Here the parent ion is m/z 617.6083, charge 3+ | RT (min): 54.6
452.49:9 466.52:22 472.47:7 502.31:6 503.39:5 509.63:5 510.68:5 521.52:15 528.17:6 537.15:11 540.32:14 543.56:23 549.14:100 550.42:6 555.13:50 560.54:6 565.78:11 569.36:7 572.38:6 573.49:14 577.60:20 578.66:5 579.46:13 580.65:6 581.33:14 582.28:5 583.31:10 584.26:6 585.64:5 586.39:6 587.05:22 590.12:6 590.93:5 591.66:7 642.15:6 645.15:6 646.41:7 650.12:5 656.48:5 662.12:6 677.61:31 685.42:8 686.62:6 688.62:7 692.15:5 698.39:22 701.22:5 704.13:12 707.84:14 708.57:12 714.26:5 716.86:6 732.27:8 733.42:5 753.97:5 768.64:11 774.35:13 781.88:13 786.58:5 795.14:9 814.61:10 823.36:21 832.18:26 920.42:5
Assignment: DFC(+57.02)KNHESTTGHFTIG - 90%
Monoisotopic mass: 1849.8053 Da; Precursor error: -1.2 ppm; Matched intensity: 20%; Cleavages seen: 7 of 15; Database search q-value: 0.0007; Protein: Probable hydroxyacylglutathione hydrolase glo2 (glo2, Q9UT36); Position in protein: 202-217; Species: Schizosaccharomyces pombe; Order not shown by the fragments: C3-E7, S8-T9, T10-H12, I15-G16
Peak labels:
521.52  b_13+++
555.13  b_14+++
579.46  y_15+++
707.84  b_12++
732.27  y_7
774.35  a_6
795.14  y_14++
832.18  b_14++
920.42  y_9

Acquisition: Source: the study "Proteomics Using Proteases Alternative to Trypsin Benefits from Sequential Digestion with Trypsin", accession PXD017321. The sample derives from Schizosaccharomyces pombe OY26. The study compares proteases alternative to trypsin (elastase, AspN, GluC, chymotrypsin, proteinase K), alone or in sequential digestion with trypsin, for protein identification and sequence coverage in fission yeast whole cell lysates. The runs deposited here are replicate digests of one lysate with AspN or GluC. Experimental condition: strain: oy26; material: whole cell lysate; extract: in-gel digest with AspN. Peptides were produced with Asp-N as the protease. Spectra from LTQ Orbitrap Elite, fragmentation method CID. Fragment tolerance: 0.5 m/z.